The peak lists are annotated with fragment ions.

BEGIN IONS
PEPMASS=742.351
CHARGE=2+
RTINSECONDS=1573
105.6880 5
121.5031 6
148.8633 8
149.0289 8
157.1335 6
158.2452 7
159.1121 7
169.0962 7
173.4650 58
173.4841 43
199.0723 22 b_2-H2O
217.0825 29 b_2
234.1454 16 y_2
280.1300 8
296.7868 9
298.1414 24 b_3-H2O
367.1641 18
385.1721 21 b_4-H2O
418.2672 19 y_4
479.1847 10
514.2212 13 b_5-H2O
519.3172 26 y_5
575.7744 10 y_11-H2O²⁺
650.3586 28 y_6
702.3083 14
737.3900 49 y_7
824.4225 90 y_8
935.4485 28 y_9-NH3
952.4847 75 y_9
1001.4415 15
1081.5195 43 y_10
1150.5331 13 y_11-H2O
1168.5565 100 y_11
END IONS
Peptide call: ESVSEQSSMTALSK - confident, 99%
Calculated mass: 1482.6872 Da
Explained intensity: 72%
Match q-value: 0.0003
Protein match: Elongation factor 2 (eft2b, B6JXX7)
Location: 565-578
Protein's organism: Schizosaccharomyces japonicus
Neutral mass: 1482.687 Da
Residues whose order the peaks leave open: E1-S2, A11-L12, S13-K14

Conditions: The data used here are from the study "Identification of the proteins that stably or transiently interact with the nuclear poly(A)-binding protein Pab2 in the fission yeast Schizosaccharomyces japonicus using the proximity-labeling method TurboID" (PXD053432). Organism(s): Schizosaccharomyces japonicus. The study asks which proteins stably or transiently associate with the nuclear poly(A)-binding protein Pab2 in fission yeast Schizosaccharomyces japonicus, as part of work on Pab2's role in centromeric heterochromatin. Biotinylated proteins from a strain expressing Pab2-TurboID were compared with those from the untagged parental strain. Cells lysed in RIPA buffer; biotinylated proteins captured on streptavidin beads, trypsin-digested, desalted on SOLAµ plates; label-free nanoLC-MS/MS (Easy-nLC 1200, 60-min C18 gradient) on Orbitrap Fusion; MaxQuant search. The sample: material: vegetative cells; genotype: Pab2-TurboID fusion; treatment: bait: Pab2-TurboID proximity labeling; extract: streptavidin enrichment of biotinylated proteins. The protease here was trypsin. Fragment spectra were generated by HCD and measured on Orbitrap Fusion.